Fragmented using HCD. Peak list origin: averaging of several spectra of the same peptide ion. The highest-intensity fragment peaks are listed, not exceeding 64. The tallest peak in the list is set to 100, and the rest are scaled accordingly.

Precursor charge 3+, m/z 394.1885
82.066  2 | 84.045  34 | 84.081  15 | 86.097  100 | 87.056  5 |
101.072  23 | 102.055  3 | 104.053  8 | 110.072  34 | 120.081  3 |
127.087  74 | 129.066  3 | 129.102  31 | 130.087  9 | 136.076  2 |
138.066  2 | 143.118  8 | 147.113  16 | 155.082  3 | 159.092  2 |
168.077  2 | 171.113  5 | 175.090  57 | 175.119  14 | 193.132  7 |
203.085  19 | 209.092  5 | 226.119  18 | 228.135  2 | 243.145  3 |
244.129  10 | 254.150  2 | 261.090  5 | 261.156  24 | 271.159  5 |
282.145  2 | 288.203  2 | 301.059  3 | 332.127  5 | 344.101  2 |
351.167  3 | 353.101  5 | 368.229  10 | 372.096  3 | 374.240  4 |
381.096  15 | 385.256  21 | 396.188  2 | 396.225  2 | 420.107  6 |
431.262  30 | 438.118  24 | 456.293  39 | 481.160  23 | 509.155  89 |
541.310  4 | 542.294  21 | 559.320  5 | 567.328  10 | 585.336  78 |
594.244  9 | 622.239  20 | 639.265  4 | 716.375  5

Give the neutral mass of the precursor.
(m/z − 1.00728) × 3 = 1179.544 Da.

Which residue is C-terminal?
K, lysine.

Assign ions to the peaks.
84.05	imm Q-NH3
84.08	imm K-NH3
86.10	imm L/I
87.06	imm N
101.07	imm Q
110.07	imm H
129.07	internal GA
129.10	y1-H2O
130.09	y1-NH3
136.08	imm Y
143.12	internal GL-CO
147.11	y1
171.11	internal GL
228.14	internal LN
243.15	y2-H2O
244.13	y2-NH3
261.16	y2
301.06	internal Y(+79.97)G
353.10	a2
372.10	internal Y(+79.97)GA
374.24	y3
381.10	b2
420.11	b3-H2O
431.26	y4
438.12	b3
481.16	a4
509.16	b4
542.29	y5-NH3
559.32	y5
594.24	a5
622.24	b5

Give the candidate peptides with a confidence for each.
HY(+79.97)GALQGLNK (0.99)

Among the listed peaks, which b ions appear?
b2, b3, b4 and b5.

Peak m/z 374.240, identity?
It is y3 at m/z 374.240: the last 3 residues (LNK), charge 1+.

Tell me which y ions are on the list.
y1, y2, y3, y4 and y5.